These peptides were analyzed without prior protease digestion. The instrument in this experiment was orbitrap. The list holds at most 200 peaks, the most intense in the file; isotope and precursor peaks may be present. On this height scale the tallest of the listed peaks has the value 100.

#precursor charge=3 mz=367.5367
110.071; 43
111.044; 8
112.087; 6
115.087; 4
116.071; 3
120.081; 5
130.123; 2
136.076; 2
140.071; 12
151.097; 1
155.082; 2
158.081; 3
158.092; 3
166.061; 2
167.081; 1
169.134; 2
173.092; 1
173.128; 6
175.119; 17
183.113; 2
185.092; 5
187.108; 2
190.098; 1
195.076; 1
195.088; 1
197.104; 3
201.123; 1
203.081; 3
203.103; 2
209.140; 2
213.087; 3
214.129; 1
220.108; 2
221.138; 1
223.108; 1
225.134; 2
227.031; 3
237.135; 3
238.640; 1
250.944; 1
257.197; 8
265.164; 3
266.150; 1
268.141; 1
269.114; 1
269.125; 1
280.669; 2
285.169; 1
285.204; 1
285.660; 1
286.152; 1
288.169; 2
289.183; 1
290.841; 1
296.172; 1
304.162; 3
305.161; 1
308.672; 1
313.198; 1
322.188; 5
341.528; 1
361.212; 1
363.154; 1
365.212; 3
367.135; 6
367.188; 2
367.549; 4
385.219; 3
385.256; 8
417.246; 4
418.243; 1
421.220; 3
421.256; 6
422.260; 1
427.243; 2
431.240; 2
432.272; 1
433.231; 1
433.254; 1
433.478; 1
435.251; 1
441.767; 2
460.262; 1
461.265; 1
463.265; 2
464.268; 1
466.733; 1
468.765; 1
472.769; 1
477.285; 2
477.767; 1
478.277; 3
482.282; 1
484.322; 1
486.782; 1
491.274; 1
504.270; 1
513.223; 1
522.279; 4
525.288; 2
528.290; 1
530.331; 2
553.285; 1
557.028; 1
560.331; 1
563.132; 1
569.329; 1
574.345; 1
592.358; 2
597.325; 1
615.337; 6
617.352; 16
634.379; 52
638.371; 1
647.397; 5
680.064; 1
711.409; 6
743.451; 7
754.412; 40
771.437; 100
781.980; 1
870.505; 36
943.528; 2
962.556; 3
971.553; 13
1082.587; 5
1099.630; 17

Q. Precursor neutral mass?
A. Multiplying (m/z − 1.00728) by 3 gives a neutral mass of 1099.588 Da.

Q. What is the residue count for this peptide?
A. 9 amino acid residues.

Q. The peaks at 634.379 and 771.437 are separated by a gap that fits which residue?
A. That is a gap of 137.058, so it matches histidine (H) (residue mass 137.059).

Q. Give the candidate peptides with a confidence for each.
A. ETVHGRVFR (0.99)

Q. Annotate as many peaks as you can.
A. 771.437 y6, 634.379 y5, 110.071 Imm-H, 754.412 y6-NH3, 870.505 y7, 175.119 y1, 617.352 y5-NH3, 971.553 y8, 173.128 int TV-CO, 421.256 y3, 112.087 Imm-R-NH3, 120.081 Imm-F, 322.188 y2, 213.087 b2-H2O, 158.092 y1-NH3, 237.135 int VH, 183.113 int TV-H2O, 280.669 y4-NH3++, 203.103 a2, 209.140 int VH-CO, 427.243 y7-NH3++, 195.088 int HG, 477.767 y8-NH3++, 560.331 y4-NH3, 290.841 y7+++, 313.198 int GRV, 214.129 int GR, 289.183 y4++, 201.123 int TV, 422.260 y3 iso1